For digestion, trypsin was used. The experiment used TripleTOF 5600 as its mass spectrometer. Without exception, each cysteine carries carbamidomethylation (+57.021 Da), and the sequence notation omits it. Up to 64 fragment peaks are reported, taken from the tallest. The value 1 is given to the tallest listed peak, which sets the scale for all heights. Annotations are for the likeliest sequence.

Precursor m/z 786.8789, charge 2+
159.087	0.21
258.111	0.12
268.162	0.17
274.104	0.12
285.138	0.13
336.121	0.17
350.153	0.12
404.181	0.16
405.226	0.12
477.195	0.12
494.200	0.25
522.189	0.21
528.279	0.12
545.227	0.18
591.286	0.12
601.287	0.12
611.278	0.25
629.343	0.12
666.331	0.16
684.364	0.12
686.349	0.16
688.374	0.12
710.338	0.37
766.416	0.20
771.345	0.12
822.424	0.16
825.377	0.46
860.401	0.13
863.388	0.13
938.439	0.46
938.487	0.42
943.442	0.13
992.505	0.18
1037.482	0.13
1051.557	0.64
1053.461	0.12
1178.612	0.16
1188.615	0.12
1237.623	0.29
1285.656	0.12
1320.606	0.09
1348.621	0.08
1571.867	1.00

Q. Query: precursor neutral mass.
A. Neutral mass = 2 × (m/z − 1.00728) = 1571.743 Da.

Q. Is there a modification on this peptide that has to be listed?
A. Negative.

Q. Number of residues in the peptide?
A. Number of residues: 13.

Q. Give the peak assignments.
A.
mz,ion
611.278,y5
710.338,y6 +V
825.377,y7 +D
938.439,y8 +L
1051.557,y9 +I
1237.623,y10 +W
336.121,b3 +GDY
522.189,b4 +W
863.388,b7 +ILD
404.181,y7-H2O(2+)
494.200,a4
274.104,internal SEG
528.279,internal WILD

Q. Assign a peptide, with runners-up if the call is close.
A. GDYWILDVSEGYR - 0.99

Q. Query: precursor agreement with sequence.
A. Error +11.2 ppm vs. calculated m/z 786.8701.

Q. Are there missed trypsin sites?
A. No missed cleavages.

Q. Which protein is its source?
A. Outer membrane lipoprotein Blc (YA0595_11635, A0AAW4DWQ2), residues 123 to 135; the same sequence is also encoded elsewhere (other genes: 4).